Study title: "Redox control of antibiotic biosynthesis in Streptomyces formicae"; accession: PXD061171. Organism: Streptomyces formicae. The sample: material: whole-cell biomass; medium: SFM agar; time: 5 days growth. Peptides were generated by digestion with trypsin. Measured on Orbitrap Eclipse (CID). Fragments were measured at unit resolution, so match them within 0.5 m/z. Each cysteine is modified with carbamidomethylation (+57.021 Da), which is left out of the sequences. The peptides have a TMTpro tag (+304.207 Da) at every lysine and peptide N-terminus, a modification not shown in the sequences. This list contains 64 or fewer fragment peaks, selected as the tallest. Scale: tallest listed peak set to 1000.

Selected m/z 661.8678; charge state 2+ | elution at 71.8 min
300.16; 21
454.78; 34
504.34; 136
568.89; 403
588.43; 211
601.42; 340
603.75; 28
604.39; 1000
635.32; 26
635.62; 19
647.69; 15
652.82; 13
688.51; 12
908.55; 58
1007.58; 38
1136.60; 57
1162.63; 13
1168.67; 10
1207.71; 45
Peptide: ALAGAGYVEAP (good)
Modifications: only the fixed ones
Molecular formula: C54[13C]7H96N12[15N]2O18
Theoretical neutral mass: 1321.7203 Da
Explained intensity: 15%
Backbone bonds with an ion: 5 of 10
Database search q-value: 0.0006
Protein match: Phenylalanine--tRNA ligase beta subunit (pheT, A0A291Q3X9)
Residues: 512-522
Organism: Streptomyces formicae
Specificity: one end was not made by the enzyme
Residues the ladder does not order: A1-A5, G6-Y7
Matched peaks: 504.34 b_8²⁺, 635.32 y_6, 688.51 b_5, 908.55 b_7, 1007.58 b_8, 1136.60 b_9, 1207.71 b_10